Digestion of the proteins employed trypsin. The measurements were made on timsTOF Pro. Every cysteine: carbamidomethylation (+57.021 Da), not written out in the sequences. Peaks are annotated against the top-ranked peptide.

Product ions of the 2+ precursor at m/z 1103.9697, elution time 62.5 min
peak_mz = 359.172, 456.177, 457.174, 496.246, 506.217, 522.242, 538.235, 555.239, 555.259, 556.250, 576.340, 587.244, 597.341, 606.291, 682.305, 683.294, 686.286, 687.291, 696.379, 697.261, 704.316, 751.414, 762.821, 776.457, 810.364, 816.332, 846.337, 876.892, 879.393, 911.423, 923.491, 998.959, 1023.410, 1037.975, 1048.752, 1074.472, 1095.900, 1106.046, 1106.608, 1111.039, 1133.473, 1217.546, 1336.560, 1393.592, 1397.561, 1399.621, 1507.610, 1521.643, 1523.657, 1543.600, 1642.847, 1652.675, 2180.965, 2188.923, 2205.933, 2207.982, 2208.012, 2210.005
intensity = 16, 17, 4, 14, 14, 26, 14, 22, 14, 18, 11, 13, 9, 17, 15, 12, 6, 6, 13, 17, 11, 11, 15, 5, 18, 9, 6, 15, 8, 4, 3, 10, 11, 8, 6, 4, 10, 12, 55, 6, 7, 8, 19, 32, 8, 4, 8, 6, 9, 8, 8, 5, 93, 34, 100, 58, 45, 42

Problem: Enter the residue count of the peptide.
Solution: 18 residues in total.

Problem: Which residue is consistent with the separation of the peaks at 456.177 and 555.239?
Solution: The gap comes to 99.062. The residue that fits is valine (V), residue mass 99.068.

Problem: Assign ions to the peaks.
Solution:
| m/z | ion |
|---|---|
| 496.246 | y4 |
| 682.305 | y6 +GE |
| 810.364 | y7 +Q |
| 911.423 | y8 +T |
| 1074.472 | y9 +Y |
| 1336.560 | y11 +DF |
| 1393.592 | y12 +G |
| 1521.643 | y13 +Q |
| 1652.675 | y14 +M |
| 456.177 | b3 +EYY |
| 555.239 | b4 +V |
| 686.286 | b5 +M |
| 1133.473 | b9 |
| 1397.561 | b11 +YT |
| 1507.610 | b12-H2O |

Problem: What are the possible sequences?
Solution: EYYVMQGDFYTQGEYGEK (high)